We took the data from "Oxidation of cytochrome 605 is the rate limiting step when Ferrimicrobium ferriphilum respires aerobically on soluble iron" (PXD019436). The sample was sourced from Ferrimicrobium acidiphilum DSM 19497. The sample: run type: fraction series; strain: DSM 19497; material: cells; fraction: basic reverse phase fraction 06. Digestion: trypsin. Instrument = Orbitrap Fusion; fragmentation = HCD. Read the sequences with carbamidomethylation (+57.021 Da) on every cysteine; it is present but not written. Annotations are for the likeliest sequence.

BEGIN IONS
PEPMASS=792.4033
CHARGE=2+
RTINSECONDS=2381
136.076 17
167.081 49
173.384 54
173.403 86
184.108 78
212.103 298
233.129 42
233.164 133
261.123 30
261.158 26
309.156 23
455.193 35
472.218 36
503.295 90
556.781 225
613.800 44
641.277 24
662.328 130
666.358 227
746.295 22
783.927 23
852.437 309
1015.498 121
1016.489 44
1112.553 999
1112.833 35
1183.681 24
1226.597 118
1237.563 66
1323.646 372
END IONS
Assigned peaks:
- y4, 503.295
- y5, 666.358
- y6, 852.437
- y7, 1015.498
- y8, 1112.553
- y8++, 556.781
- y9, 1226.597
- y9++, 613.800
- y10, 1323.646
- y10++, 662.328
- b2, 261.158
- a2, 233.164
- int PN-CO, 184.108
- int PN, 212.103
- int PY-CO, 233.129
- int PY, 261.123
- int PNP, 309.156
- int PNPY, 472.218
- imm(Y), 136.076
Ranked matches: {"FLPNPYWYSQLR": "99%"}
PTMs: none
Share of listed intensity explained: 88%
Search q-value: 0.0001
From protein: GlmZ(SRNA)-inactivating NTPase (FEAC_13560, A0A0D8FV89)
Position in protein: 186-197
Residues whose order the peaks leave open: F1-L2, S9-R12